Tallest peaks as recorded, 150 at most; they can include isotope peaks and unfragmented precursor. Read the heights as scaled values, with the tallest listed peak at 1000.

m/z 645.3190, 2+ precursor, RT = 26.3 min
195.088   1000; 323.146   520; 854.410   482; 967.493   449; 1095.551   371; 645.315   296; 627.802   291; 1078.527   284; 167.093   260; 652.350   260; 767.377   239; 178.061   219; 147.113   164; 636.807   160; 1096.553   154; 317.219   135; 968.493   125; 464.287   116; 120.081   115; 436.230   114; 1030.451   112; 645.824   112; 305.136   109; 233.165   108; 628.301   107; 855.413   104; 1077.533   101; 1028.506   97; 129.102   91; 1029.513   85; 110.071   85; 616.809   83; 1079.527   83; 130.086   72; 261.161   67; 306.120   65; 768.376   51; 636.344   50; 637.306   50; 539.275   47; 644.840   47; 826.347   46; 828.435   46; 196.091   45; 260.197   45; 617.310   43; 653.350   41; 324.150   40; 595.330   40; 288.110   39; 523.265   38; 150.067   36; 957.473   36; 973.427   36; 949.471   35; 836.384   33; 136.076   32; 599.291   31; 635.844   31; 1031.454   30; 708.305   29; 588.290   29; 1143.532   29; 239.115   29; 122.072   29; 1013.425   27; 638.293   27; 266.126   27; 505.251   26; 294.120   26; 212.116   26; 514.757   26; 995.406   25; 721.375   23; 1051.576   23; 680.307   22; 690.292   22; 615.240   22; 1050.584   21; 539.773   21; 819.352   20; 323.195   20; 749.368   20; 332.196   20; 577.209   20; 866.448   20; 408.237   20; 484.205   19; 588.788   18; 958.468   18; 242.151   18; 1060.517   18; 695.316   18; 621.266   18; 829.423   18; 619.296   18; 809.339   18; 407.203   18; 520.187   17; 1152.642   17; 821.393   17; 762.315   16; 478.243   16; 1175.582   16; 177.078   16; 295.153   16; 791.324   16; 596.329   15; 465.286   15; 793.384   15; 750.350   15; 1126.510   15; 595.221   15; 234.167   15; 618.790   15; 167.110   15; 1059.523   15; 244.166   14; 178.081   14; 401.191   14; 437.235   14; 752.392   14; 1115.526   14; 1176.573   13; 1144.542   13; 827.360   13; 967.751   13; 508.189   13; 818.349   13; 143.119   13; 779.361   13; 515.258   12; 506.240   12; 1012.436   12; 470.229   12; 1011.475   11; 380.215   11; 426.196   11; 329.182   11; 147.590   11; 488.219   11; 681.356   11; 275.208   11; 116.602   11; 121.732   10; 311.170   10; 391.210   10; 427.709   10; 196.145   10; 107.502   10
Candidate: GHQLSN[Deamidated]GMFGIK 99%
Modified residues: deamidation on N6 | Chemical formula: C56H88N16O17S | Error: +0.0 ppm | Matched intensity: 70% | Bonds covered: 11 of 11 | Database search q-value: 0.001
Ions assigned: 110.071 [imm. H] | 120.081 [imm. F] | 129.102 [y1-H2O] | 130.086 [y1-NH3] | 147.113 [y1] | 167.093 [a2] | 177.078 [b2-H2O] | 195.088 [b2] | 196.091 [b2 isotope] | 242.151 [int QL] | 260.197 [y2] | 266.126 [int HQ] | 295.153 [a3] | 305.136 [b3-H2O] | 306.120 [b3-NH3] | 311.170 [int QLS-H2O] | 317.219 [y3] | 323.146 [b3] | 324.150 [b3 isotope] | 329.182 [int QLS] | 408.237 [a4] | 427.709 [y8^2] | 436.230 [b4] | 437.235 [b4 isotope] | 464.287 [y4] | 465.286 [y4 isotope] | 505.251 [b5-H2O] | 506.240 [b5-NH3] | 523.265 [b5] | 539.275 [y10-H2O^2] | 539.773 [y10-H2O^2 isotope] | 595.330 [y5] | 596.329 [y5 isotope] | 616.809 [y11^2] | 617.310 [y11^2 isotope] | 621.266 [b6-NH3] | 636.807 [precursor-NH3^2] | 637.306 [precursor-NH3^2 isotope] | 638.293 [b6] | 652.350 [y6] | 653.350 [y6 isotope] | 695.316 [b7] | 750.350 [y7-NH3] | 767.377 [y7] | 768.376 [y7 isotope] | 826.347 [b8] | 854.410 [y8] | 855.413 [y8 isotope] | 967.493 [y9] | 968.493 [y9 isotope] | 973.427 [b9] | 1012.436 [b10-H2O] | 1013.425 [b10-NH3] | 1030.451 [b10] | 1031.454 [b10 isotope] | 1077.533 [y10-H2O] | 1078.527 [y10-NH3] | 1079.527 [y10-NH3 isotope] | 1095.551 [y10] | 1096.553 [y10 isotope] | 1115.526 [a11] | 1126.510 [b11-NH3] | 1143.532 [b11] | 1144.542 [b11 isotope]

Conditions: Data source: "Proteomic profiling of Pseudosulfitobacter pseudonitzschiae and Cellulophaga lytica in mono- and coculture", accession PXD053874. Organisms in this study: Cellulophaga lytica and Pseudosulfitobacter pseudonitzschiae. The protease here was trypsin. Acquisition: HCD on Orbitrap Exploris 480.